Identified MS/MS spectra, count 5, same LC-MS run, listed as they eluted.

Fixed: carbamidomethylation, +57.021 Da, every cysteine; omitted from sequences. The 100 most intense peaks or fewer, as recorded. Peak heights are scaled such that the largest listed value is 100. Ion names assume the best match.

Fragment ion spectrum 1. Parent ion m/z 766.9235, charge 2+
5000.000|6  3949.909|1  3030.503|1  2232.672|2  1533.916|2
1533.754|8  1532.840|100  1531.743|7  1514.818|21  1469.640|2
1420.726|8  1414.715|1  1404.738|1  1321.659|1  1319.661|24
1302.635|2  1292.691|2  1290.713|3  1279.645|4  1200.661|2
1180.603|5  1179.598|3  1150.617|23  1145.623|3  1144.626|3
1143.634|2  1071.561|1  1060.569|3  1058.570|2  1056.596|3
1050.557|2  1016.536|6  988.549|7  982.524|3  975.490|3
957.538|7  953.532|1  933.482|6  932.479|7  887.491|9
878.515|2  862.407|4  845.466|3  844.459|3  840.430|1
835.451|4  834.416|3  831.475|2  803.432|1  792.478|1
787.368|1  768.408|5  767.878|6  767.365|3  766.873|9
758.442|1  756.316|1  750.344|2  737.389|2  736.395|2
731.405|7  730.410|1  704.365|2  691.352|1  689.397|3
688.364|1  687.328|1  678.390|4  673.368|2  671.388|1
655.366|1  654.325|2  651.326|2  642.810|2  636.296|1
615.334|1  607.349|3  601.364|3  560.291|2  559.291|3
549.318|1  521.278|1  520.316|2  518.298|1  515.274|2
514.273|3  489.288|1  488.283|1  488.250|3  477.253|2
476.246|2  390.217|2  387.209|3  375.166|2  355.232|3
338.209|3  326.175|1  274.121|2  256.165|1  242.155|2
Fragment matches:
- y4, 488.283
- y5 +I, 601.364
- y6 +E, 730.410
- y7 +N, 844.459
- y8 +L, 957.538
- y9 +V, 1056.596
- y10 +S, 1143.634
- y11 +F, 1290.713
- y12 +N, 1404.738
- b3 +KNF, 390.217
- b6 +SVL, 689.397
- b7 +N, 803.432
- b8 +E, 932.479
- b5-NH3, 559.291
- b6-H2O, 671.388
- b9-H2O(2+), 514.273
- parent, 1532.840
- b5-NH3 iso1, 560.291
- y7 iso1, 845.466
- b8 iso1, 933.482
Candidate: KNFSVLNEIAELR
Assignment confidence: 0.90
Chemical formula: C68H113N19O21; Error: -2.2 ppm; Share of listed intensity explained: 35%; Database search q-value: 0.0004

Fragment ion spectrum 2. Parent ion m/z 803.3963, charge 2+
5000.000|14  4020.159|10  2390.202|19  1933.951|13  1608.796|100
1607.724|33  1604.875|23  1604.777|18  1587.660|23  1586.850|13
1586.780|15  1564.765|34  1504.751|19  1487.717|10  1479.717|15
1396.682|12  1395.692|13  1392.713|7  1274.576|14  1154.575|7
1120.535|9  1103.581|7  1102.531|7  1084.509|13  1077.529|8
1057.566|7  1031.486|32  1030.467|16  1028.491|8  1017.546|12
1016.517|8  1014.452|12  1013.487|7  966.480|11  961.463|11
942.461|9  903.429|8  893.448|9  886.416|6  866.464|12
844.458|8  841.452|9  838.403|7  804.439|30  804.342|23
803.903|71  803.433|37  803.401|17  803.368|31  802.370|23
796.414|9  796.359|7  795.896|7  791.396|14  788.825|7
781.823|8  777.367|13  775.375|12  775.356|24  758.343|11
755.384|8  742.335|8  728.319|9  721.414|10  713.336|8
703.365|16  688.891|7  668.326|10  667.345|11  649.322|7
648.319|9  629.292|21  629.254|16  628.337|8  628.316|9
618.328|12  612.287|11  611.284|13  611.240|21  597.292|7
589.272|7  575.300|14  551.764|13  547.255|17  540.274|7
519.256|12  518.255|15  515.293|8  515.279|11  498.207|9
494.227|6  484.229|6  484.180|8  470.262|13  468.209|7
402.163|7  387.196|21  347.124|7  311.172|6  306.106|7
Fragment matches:
- y6, 575.300
- y7 +Q, 703.365
- b5, 547.255
- b7 +VE, 775.356
- b8 +Q, 903.429
- b9 +Q, 1031.486
- b10 +A, 1102.531
- b12 +GD, 1274.576
- y9-H2O, 942.461
- b6-H2O, 628.316
- b6-NH3, 629.292
- b7-NH3, 758.343
- b8-NH3, 886.416
- b9-H2O, 1013.487
- b9-NH3, 1014.452
- b10-H2O, 1084.509
- parent(2+), 803.401
Candidate: QM[+15.9949]SALVEQQAGDILS
Assignment confidence: 0.90
Chemical formula: C66H112N18O26S; Error: +4.0 ppm; Share of listed intensity explained: 17%; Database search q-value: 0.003

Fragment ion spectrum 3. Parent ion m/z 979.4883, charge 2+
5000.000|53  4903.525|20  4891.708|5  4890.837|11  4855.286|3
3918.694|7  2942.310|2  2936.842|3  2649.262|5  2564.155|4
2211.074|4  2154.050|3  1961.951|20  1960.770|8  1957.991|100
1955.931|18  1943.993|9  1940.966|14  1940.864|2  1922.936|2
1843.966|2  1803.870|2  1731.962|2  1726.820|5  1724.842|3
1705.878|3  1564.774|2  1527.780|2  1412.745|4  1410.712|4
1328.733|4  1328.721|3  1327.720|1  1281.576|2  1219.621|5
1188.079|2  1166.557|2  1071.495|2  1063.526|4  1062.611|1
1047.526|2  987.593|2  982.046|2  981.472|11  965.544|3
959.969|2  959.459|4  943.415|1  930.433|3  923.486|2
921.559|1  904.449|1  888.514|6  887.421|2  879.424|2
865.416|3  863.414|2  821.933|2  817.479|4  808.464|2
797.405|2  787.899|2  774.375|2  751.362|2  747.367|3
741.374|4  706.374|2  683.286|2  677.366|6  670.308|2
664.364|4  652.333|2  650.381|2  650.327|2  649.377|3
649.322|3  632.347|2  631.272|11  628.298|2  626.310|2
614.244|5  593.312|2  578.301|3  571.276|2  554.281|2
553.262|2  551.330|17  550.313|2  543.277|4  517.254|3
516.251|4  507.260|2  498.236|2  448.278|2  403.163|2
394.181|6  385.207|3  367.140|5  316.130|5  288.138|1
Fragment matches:
- y4, 448.278
- y8, 817.479
- y9 +A, 888.514
- y10 +V, 987.593
- y13 +PNE, 1327.720
- y13(2+), 664.364
- y16(2+) +SID, 821.933
- b2 +WE, 316.130
- b3 +S, 403.163
- b4 +I, 516.251
- b5 +D, 631.272
- b16, 1724.842
- y11-NH3(2+), 550.313
- b4-H2O, 498.236
- a2, 288.138
- parent, 1957.991
Candidate: WESIDPNEVAAQAVTISK
Assignment confidence: 0.90
Chemical formula: C86H136N22O30; Error: -8.8 ppm; Share of listed intensity explained: 28%; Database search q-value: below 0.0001
Further peaks fit a co-eluting peptide: MVYLGLYDANAGFSPDPK [z=2] - b3 394.181, b4 507.260, y5 543.277, b6 677.366, y7 747.367, y12 1281.576, y15 1564.774

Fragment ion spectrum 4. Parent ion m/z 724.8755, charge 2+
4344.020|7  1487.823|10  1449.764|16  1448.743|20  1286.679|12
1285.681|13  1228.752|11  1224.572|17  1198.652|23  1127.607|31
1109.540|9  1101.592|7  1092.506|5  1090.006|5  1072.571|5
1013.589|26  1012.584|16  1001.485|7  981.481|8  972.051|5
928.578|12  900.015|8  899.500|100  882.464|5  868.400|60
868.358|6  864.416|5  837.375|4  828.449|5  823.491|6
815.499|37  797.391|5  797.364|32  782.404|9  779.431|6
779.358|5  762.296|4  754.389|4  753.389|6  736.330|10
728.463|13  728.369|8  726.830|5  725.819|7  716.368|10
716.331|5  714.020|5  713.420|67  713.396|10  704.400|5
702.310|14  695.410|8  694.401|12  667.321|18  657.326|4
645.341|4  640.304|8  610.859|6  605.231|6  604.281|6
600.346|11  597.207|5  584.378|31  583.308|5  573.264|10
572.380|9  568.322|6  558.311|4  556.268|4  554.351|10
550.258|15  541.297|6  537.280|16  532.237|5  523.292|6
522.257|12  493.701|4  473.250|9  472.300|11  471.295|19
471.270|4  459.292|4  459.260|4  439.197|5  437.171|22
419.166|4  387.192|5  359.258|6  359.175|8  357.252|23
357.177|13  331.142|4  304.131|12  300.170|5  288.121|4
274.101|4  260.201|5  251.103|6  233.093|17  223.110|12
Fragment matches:
- y2 +LK, 260.201
- y3 +P, 357.252
- y4 +N, 471.295
- y5 +L, 584.378
- y6 +E, 713.420
- y7 +W, 899.500
- y8 +L, 1012.584
- y9 +D, 1127.607
- y10 +A, 1198.652
- y11 +S, 1285.681
- b2 +YS, 251.103
- b4 +AD, 437.171
- b5 +L, 550.258
- b6 +W, 736.330
- b9 +ELN, 1092.506
- y7-NH3, 882.464
- b2-H2O, 233.093
- b3-H2O, 304.131
- b5-H2O, 532.237
- a2, 223.110
- a5, 522.257
- parent-NH3(2+), 716.368
- parent, 1448.743
- internal ELN, 357.177
- y4 iso1, 472.300
- y11 iso1, 1286.679
Candidate: YSADLWELNPLK
Assignment confidence: 0.99
Chemical formula: C68H101N15O20; Error: +1.2 ppm; Share of listed intensity explained: 44%; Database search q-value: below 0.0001

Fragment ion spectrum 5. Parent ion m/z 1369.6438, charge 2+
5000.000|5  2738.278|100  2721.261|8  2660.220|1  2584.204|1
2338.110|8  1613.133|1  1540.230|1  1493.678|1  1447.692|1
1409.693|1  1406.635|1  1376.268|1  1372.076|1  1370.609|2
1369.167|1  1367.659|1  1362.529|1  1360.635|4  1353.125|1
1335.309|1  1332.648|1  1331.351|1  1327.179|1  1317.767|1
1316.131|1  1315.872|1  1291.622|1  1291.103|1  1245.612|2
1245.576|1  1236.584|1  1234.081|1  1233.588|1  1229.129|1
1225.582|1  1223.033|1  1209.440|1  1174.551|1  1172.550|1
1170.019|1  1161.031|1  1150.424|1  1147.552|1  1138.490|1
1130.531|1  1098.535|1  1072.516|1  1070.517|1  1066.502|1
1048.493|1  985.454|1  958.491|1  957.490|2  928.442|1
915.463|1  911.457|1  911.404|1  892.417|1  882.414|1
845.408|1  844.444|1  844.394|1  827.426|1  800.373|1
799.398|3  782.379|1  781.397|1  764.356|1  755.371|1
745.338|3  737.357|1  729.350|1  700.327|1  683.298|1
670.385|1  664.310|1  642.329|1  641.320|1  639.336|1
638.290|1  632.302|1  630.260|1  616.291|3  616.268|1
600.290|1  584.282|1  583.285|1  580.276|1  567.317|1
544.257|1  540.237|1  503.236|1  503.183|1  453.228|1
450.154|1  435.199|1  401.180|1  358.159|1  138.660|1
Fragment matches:
- y3 +FMR, 453.228
- y4 +Y, 616.291
- y5 +E, 745.338
- y6 +V, 844.394
- y7 +L, 957.490
- y8 +D, 1072.516
- y11 +NGY, 1406.635
- y12 +S, 1493.678
- y18(2+), 1070.517
- y20 +PT, 2338.110
- y21(2+) +Q, 1233.588
- b4, 401.180
- b7 +PTT, 700.327
- b8 +V, 799.398
- b9 +E, 928.442
- b10 +G, 985.454
- b11 +L, 1098.535
- b12 +F, 1245.612
- b13 +S, 1332.648
- y20-NH3(2+), 1161.031
- b7-NH3, 683.298
- b8-H2O, 781.397
- b8-NH3, 782.379
- b9-NH3, 911.404
- parent-H2O(2+), 1360.635
- parent, 2738.278
- y7 iso1, 958.491
- y21(2+) iso1, 1234.081
Candidate: ASNQPTTVEGLFSNGYDLVEYFMR
Assignment confidence: 0.90
Chemical formula: C122H180N30O40S; Error: +1.3 ppm; Share of listed intensity explained: 78%; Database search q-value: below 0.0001

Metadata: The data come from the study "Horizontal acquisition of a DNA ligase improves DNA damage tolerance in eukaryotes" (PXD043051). The sample originates from Adineta vaga. Conditions of this sample: material: whole animal soluble protein extract. The peptides result from digestion with trypsin. The instrument used was timsTOF Pro.